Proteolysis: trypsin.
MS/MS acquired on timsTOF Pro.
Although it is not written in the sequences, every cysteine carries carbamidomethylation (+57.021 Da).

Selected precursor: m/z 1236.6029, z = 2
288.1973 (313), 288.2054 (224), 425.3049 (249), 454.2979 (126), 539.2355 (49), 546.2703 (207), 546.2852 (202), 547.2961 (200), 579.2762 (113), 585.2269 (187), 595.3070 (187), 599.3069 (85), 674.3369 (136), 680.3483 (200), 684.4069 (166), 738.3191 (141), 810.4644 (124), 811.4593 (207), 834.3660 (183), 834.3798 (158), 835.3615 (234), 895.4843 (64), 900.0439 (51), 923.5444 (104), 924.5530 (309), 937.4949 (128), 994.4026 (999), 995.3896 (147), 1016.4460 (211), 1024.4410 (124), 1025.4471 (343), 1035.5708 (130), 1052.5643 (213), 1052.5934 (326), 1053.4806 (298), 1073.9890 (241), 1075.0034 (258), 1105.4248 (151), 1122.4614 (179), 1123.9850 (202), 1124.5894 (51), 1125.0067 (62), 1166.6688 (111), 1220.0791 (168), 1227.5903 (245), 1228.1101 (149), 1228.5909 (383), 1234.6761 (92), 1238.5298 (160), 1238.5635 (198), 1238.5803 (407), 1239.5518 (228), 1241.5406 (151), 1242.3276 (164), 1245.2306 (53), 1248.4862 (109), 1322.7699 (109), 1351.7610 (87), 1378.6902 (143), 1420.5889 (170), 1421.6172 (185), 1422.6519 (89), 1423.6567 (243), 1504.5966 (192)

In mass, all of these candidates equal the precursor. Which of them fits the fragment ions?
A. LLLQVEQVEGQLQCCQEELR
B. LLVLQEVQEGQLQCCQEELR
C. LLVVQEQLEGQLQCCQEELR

C, i.e. LLVVQEQLEGQLQCCQEELR. Matched b and y fragment ions: 8 for A, 9 for B and 11 for C.

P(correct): 99%
Explained peaks: 288.2054 y2 | 546.2852 y4 | 674.3369 y5 | 834.3798 y6 | 994.4026 y7 | 1122.4614 y8 | 1024.4410 y16^2+ | 1073.9890 y17^2+ | 425.3049 b4 | 810.4644 b7 | 923.5444 b8 | 1052.5934 b9 | 1105.4248 y8-17 | 1035.5708 b9-17 | 1227.5903 prec-18^2+ | 1228.1101 prec-17^2+